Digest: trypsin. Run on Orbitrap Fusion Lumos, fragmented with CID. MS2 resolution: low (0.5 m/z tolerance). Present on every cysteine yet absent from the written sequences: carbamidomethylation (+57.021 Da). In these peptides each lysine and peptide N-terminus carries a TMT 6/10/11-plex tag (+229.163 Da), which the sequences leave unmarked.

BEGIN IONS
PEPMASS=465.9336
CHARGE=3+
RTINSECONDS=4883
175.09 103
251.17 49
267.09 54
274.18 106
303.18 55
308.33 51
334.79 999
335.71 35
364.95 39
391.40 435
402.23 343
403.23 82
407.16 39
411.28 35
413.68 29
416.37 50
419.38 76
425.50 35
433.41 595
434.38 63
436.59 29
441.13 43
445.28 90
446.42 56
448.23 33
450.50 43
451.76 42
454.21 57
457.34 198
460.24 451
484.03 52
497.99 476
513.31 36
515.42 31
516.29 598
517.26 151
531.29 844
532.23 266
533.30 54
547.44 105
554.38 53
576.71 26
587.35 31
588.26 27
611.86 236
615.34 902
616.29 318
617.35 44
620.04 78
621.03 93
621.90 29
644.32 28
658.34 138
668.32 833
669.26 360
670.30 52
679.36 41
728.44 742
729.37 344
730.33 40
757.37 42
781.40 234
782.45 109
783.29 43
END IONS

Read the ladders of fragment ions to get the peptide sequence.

For precursor m/z 465.9336 and charge 3+: neutral mass 1394.779 Da.

The y-ion series, read from the C-terminus, with a start of 19.018 (water plus a proton):
y1 175.09: +156.07 = R
y3 402.23: +227.14 = a gap consistent with A + R, or L/I + N, or Q + V
y4 531.29: +129.06 = E
y5 668.32: +137.03 = H
y6 781.40: +113.08 = L/I
From: last y ion; to: whole peptide (MH+); difference: 614.39 = an unread stretch

Reading the b ions from the N-terminus, with a proton (1.007) as the start:
b2 445.28: +444.27 = a gap consistent with N + T, or Q + S, after taking off the terminal +229.16
b3 516.29: +71.01 = A
b4 615.34: +99.05 = V
b5 728.44: +113.10 = L/I

Sequence with mass gaps: [gap 444.27]AVLHE[gap 227.14]R. L = Leu or Ile.

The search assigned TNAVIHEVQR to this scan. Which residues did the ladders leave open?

- [+229.1629]-TN: calculated 444.254, observed 444.27
- VQ: calculated 227.127, observed 227.14
Calculated mass 1394.783 Da; observed 1394.779 Da.

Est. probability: 99%
Peaks accounted for: 175.09 [y1+] | 402.23 [y3+] | 531.29 [y4+] | 668.32 [y5+] | 334.79 [y5++] | 781.40 [y6+] | 391.40 [y6++] | 445.28 [b2+] | 516.29 [b3+] | 615.34 [b4+] | 728.44 [b5+] | 433.41 [b6++] | 497.99 [b7++] | 547.44 [b8++] | 460.24 [p-H2O+++] | 403.23 [y3+ isotope] | 517.26 [b3+ isotope] | 532.23 [y4+ isotope] | 616.29 [b4+ isotope] | 669.26 [y5+ isotope] | 729.37 [b5+ isotope] | 782.45 [y6+ isotope]